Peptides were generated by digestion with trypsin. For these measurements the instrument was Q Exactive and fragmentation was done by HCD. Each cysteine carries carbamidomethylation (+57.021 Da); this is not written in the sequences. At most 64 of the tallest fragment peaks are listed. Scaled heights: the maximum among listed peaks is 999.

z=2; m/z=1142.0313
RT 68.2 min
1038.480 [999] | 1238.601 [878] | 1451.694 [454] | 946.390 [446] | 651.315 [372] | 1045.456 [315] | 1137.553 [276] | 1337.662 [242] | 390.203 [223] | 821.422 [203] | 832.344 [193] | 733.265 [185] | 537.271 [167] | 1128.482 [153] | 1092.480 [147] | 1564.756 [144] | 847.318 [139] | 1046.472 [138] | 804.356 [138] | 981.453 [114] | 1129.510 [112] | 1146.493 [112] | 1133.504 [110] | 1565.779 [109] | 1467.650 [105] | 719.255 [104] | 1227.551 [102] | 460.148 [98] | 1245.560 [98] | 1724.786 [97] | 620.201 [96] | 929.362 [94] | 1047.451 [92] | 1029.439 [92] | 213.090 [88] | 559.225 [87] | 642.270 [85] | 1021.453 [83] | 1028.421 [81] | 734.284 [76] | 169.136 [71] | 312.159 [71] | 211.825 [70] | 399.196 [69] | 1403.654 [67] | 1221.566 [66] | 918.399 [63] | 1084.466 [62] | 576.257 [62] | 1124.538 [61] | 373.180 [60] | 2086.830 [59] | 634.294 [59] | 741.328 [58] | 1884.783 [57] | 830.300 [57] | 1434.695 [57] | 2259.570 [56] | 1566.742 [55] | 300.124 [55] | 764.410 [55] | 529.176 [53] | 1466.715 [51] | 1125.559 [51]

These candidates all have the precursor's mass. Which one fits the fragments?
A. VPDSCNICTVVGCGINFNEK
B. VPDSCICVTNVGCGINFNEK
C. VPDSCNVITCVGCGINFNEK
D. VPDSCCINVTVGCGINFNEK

The answer is D, VPDSCCINVTVGCGINFNEK.

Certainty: confident, 99%
Marked peaks:
ion	m/z
y3	390.20
y4	537.27
y5	651.32
y6	764.41
y7	821.42
y8	981.45
y9	1038.48
y10	1137.55
y11	1238.60
y12	1337.66
y13	1451.69
y14	1564.76
y15	1724.79
y19++	1092.48
b3	312.16
b4	399.20
b5	559.23
b6	719.26
b7	832.34
b8	946.39
b9	1045.46
b10	1146.49
b11	1245.56
y3-NH3	373.18
y5-NH3	634.29
y9-NH3	1021.45
y11-NH3	1221.57
y13-NH3	1434.70
b8-NH3	929.36
b9-NH3	1028.42
b10-H2O	1128.48
b11-H2O	1227.55
a2	169.14
precursor-NH3++	1133.50
PD internal	213.09
PDS internal	300.12
PDSCCI internal	733.27